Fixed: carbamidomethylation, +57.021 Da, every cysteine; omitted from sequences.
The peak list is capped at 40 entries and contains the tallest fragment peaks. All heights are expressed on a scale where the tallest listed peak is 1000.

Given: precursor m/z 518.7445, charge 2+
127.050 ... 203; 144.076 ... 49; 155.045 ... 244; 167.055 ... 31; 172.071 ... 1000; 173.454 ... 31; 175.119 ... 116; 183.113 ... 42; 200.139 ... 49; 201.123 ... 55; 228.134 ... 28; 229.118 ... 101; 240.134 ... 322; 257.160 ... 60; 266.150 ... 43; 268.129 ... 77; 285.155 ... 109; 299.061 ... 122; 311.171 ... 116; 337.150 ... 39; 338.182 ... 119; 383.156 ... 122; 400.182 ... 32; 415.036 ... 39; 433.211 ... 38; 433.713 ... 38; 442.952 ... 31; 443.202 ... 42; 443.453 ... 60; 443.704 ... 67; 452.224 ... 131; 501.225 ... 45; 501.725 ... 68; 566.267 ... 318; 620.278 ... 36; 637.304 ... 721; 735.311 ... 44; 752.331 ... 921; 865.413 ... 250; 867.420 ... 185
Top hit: GNLDANNYR (near certain, 99%)
Precursor mass error: +1.0 ppm; Share of listed intensity explained: 76%; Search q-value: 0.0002; Neutral mass: 1035.474 Da
Fragment assignments: 175.119: y1; 338.182: y2; 452.224: y3; 566.267: y4; 637.304: y5; 752.331: y6; 865.413: y7; 433.211: y7++; 172.071: b2; 285.155: b3; 400.182: b4; 620.278: y5-NH3; 735.311: y6-NH3; 155.045: b2-NH3; 268.129: b3-NH3; 383.156: b4-NH3; 144.076: a2; 257.160: a3; 200.139: NL-CO internal; 201.123: LD-CO internal; 228.134: NL internal; 229.118: LD internal; 433.713: y7++ 13C

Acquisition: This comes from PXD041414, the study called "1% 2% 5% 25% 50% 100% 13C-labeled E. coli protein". The sample material stems from Escherichia coli. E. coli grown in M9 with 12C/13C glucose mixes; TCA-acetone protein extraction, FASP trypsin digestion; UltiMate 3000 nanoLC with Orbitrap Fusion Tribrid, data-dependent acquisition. Recorded for this sample: material: cells; medium: M9 minimal medium with glucose; extract: TCA-acetone protein extract, FASP tryptic digest; treatment: 13C-glucose labelling; dose: 5% 13C atom abundance. The enzyme used for digestion was trypsin. These are HCD spectra acquired on Orbitrap Fusion.